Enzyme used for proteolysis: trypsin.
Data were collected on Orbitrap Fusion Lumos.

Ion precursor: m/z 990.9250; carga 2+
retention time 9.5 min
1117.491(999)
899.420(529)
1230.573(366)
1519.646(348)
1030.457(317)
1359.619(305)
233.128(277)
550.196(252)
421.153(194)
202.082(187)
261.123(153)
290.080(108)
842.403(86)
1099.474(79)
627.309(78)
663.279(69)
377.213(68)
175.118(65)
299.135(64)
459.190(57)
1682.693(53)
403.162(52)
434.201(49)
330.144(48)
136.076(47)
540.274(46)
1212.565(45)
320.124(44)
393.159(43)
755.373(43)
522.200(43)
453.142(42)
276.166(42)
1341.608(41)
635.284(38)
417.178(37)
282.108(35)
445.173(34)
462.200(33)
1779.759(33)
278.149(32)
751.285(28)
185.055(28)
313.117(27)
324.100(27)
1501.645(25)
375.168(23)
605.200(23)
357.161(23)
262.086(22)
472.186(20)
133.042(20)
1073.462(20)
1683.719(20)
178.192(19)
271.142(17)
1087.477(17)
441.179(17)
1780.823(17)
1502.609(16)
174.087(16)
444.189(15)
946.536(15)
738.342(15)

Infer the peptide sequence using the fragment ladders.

The neutral mass calculated from the precursor m/z 990.9250 and charge 2+ is 1979.835 Da.

The y series is read from the C-terminus and starts from water plus a proton (19.018):
y1 175.118: +156.100 = R
y2 276.166: +101.048 = T
y3 377.213: +101.047 = T
y4 540.274: +163.061 = Y
y5 627.309: +87.035 = S
y6 755.373: +128.064 = Q
y7 842.403: +87.030 = S
y8 899.420: +57.017 = G
y9 1030.457: +131.037 = M
y10 1117.491: +87.034 = S
y11 1230.573: +113.082 = L/I
y12 1359.619: +129.046 = E
y13 1519.646: +160.027 = C(+57.02)
y14 1682.693: +163.047 = Y
y15 1779.759: +97.066 = P
MH+ exceeds the last y ion by 201.08, corresponding to a mass that would fit N + S

The b-ion series, read from the N-terminus, with a start of 1.007 (one proton):
b2 202.082: +201.075 = a mass that would fit N + S
b3 299.135: +97.053 = P
b4 462.200: +163.065 = Y

Sequence with mass gaps: [201.075]PYC(+57.02)ELSMGSQSYTTR. Mass does not tell L from I, so L stands for either.

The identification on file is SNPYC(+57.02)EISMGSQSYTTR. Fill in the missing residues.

The gap of 201.075 is SN, calculated 201.075.
The peptide's calculated mass is 1979.835 Da.

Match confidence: 99%
Peak assignments: 133.042 [immonium C(cam)] | 136.076 [immonium Y] | 174.087 [a2] | 175.118 [y1] | 185.055 [b2-NH3] | 202.082 [b2] | 233.128 [int. PY-CO] | 261.123 [int. PY] | 262.086 [int. C(+57.02)E-CO] | 271.142 [a3] | 276.166 [y2] | 282.108 [b3-NH3] | 290.080 [int. C(+57.02)E] | 299.135 [b3] | 324.100 [int. YC(+57.02)] | 375.168 [int. NPY] | 377.213 [y3] | 403.162 [int. C(+57.02)EI] | 421.153 [int. PYC(+57.02)] | 434.201 [a4] | 444.189 [b4-H2O] | 445.173 [b4-NH3] | 453.142 [int. YC(+57.02)E] | 462.200 [b4] | 540.274 [y4] | 550.196 [int. PYC(+57.02)E] | 605.200 [b5-NH3] | 627.309 [y5] | 663.279 [int. PYC(+57.02)EI] | 738.342 [y6-NH3] | 755.373 [y6] | 842.403 [y7] | 899.420 [y8] | 1030.457 [y9] | 1099.474 [y10-H2O] | 1117.491 [y10] | 1212.565 [y11-H2O] | 1230.573 [y11] | 1341.608 [y12-H2O] | 1359.619 [y12] | 1501.645 [y13-H2O] | 1502.609 [y13-NH3] | 1519.646 [y13] | 1682.693 [y14] | 1779.759 [y15]